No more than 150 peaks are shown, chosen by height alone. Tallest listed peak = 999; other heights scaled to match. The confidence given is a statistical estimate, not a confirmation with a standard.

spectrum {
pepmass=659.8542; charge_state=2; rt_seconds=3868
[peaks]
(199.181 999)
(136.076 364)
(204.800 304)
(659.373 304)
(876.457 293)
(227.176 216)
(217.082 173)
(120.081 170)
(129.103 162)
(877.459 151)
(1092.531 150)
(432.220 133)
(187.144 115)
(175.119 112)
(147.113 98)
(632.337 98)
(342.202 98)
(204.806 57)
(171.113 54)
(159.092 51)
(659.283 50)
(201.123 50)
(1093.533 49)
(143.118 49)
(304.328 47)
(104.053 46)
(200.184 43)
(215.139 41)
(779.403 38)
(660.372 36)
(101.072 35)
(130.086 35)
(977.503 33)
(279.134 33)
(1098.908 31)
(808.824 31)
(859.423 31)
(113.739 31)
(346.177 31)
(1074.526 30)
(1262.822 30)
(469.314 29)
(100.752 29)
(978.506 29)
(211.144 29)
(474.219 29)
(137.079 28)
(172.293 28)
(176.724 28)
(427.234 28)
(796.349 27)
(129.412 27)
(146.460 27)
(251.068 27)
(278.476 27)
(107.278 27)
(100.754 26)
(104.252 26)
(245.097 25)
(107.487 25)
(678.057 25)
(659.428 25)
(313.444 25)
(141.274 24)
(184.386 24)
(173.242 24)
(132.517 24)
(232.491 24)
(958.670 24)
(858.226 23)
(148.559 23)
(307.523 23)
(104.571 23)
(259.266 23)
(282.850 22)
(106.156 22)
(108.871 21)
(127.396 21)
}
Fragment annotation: 120.081 -> imm. F, 129.103 -> y1-H2O, 130.086 -> y1-NH3, 147.113 -> y1, 199.181 -> a2, 200.184 -> a2 M+1, 201.123 -> internal TV, 217.082 -> internal DT, 227.176 -> b2, 342.202 -> b3, 346.177 -> internal TPF, 432.220 -> y4, 632.337 -> y6, 779.403 -> y7, 859.423 -> y8-NH3, 876.457 -> y8, 877.459 -> y8 M+1, 977.503 -> y9, 978.506 -> y9 M+1, 1074.526 -> y10-H2O, 1092.531 -> y10, 1093.533 -> y10 M+1
Putative peptide: LIDTPFTVNGNK [0.99]
Precursor mass error: +0.7 ppm; Explained intensity: 53%; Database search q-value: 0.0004; Observed mass: 1317.694 Da

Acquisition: Proteolytic enzyme: trypsin. Instrument: Q Exactive.